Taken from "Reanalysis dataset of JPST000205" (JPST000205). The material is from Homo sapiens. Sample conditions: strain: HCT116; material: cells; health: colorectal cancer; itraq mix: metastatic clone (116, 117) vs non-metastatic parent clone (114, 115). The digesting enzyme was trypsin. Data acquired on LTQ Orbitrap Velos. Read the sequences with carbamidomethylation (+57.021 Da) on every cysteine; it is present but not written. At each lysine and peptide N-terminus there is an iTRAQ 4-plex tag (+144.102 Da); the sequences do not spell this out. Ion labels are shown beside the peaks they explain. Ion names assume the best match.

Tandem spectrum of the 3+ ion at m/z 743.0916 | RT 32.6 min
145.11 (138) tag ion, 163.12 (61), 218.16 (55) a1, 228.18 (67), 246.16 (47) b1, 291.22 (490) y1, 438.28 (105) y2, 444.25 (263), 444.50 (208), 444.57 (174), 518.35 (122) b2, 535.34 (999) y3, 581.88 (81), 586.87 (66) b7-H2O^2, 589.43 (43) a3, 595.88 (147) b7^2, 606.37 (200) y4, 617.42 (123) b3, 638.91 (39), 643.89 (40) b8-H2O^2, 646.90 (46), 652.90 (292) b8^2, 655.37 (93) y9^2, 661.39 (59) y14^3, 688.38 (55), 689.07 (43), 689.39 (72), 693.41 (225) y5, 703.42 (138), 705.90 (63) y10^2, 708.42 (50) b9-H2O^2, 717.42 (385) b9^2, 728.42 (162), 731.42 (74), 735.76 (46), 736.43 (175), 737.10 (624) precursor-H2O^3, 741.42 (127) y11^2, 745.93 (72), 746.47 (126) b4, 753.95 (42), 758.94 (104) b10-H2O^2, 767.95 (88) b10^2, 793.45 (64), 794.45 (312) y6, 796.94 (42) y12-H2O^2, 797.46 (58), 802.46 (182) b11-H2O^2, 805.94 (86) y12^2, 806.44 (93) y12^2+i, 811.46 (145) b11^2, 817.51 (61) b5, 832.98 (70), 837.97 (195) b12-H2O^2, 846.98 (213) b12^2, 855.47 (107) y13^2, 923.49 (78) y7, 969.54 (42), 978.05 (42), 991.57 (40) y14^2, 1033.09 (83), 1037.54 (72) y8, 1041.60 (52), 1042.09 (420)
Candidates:
1. TKVEATKNETSAPFK - 99%
Mods: only the fixed ones
Calculated mass: 2226.2707 Da
Matched intensity: 71%
Protein: Bifunctional glutamate/proline--tRNA ligase (EPRS1, P07814)
Location: 719-733
Neutral mass: 2226.253 Da